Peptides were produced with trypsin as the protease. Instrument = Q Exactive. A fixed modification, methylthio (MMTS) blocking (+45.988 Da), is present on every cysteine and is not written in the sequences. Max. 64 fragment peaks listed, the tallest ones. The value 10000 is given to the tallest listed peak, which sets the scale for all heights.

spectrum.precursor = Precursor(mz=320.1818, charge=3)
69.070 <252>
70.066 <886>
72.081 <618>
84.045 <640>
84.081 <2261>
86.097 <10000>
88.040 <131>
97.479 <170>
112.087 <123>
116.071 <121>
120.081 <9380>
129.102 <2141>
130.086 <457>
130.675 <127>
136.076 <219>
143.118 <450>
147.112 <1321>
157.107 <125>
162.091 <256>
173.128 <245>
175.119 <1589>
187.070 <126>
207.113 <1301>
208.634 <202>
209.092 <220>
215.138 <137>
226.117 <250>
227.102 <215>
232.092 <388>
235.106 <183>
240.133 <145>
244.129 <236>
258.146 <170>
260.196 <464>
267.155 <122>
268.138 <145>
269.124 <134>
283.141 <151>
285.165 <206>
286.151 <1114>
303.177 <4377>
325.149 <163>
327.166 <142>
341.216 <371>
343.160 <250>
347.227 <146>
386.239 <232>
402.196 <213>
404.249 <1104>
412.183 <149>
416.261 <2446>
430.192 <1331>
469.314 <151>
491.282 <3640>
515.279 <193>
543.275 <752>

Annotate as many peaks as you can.
175.119,y1
303.177,y2
416.261,y3
208.634,y3++
244.129,b2
430.192,b4
543.275,b5
157.107,y1-H2O
285.165,y2-H2O
286.151,y2-NH3
226.117,b2-H2O
227.102,b2-NH3
283.141,b3-H2O
412.183,b4-H2O
88.040,a1
402.196,a4
515.279,a5
187.070,internal-GE
84.045,immonium E-H2O
84.081,immonium K-NH3
86.097,immonium L/I
112.087,immonium R-NH3

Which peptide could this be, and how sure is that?
DKGEILQR
Match confidence: secure
Not ruled out: none close

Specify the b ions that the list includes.
b2, b4 and b5.

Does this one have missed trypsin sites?
Missed sites: 1, after K2.

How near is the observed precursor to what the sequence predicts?
We calculate m/z 320.1821, so the error is -0.8 ppm.

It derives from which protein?
V-type proton ATPase subunit d (VMA6, P32366), residues 119 to 126.